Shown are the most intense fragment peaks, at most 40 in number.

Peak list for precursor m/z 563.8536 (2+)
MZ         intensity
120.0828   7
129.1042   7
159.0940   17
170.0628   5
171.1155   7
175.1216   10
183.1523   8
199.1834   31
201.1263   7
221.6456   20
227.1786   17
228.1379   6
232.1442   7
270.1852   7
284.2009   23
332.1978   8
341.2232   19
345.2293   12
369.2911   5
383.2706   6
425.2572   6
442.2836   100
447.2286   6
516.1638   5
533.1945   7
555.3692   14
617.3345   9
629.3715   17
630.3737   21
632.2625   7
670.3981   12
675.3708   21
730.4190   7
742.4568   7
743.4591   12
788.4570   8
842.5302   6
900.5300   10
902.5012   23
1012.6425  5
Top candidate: LIGLIGLN(deam)GAGK (0.98)
Precursor error: +15.0 ppm; Explained intensity: 26%; Backbone bonds with an ion: 6 of 11; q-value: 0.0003; Precursor neutral mass: 1125.693 Da
Peak identities:
- y1-H2O, 129.1042
- a2, 199.1834
- b2, 227.1786
- b3, 284.2009
- y4, 332.1978
- int(GLIG), 341.2232
- y5, 447.2286
- y7, 617.3345
- y8, 730.4190
- y10, 900.5300

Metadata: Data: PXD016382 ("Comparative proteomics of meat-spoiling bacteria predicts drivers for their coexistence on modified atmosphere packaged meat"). Sample details: material: bacterial cells; medium: meat simulation medium; time: exponential growth phase. Peptides were generated by digestion with trypsin. Acquisition details: instrument Q Exactive HF-X, fragmentation HCD.